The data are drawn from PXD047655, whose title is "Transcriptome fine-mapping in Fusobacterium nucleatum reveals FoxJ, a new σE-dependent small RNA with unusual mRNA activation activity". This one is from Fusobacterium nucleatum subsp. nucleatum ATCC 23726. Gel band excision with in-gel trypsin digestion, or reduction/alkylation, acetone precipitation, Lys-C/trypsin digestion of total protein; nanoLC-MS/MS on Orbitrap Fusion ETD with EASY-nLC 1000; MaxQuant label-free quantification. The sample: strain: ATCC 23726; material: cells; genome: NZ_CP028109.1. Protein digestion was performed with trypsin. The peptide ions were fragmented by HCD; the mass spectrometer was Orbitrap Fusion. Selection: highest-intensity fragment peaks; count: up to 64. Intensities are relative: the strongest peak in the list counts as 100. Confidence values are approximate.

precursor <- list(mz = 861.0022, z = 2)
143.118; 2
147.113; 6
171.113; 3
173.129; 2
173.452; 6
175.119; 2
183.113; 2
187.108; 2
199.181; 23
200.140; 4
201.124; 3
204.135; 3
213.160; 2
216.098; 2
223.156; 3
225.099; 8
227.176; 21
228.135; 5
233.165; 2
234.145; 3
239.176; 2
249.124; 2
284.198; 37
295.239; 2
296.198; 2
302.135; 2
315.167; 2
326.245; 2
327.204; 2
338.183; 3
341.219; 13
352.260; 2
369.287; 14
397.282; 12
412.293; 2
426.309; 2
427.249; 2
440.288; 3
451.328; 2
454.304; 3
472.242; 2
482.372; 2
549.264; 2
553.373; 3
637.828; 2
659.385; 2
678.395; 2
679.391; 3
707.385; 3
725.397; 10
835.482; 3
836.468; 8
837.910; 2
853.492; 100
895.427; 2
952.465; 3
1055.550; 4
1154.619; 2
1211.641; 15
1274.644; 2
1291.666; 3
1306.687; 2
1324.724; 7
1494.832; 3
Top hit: IIGLIGVSDPPRENIK (confidence 99%)
PTMs: none; Chemical formula: C77H133N21O23; Calculated monoisotopic mass: 1719.9883 Da; Precursor mass error: +0.9 ppm; Backbone bonds with an ion: 9 of 15; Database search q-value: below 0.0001
Peak labels: 147.11 is y_1+ +K, 659.39 is y_5+, 853.49 is y_7+ +PP, 1055.55 is y_9+ +SD, 1154.62 is y_10+ +V, 1211.64 is y_11+ +G, 1324.72 is y_12+ +I, 1494.83 is y_14+ +GL, 227.18 is b_2+ +II, 284.20 is b_3+ +G, 397.28 is b_4+ +L, 835.48 is y_7-H2O+, 836.47 is y_7-NH3+, 199.18 is a_2+, 369.29 is a_4+, 143.12 is internal IG-CO, 171.11 is internal IG, 187.11 is internal VS, 200.14 is internal NI-CO, 228.14 is internal NI, 302.14 is internal VSD, 707.39 is internal PPRENI
Likely co-fragmented peptide: ILNISHIDNGIDNLNRVESNNSK, charge 3, m/z 860.45; its peaks: 234.15 is y_2+, 341.22 is b_3+, 454.30 is b_4+, 549.26 is y_5+, 678.40 is b_6+, 1274.64 is y_11+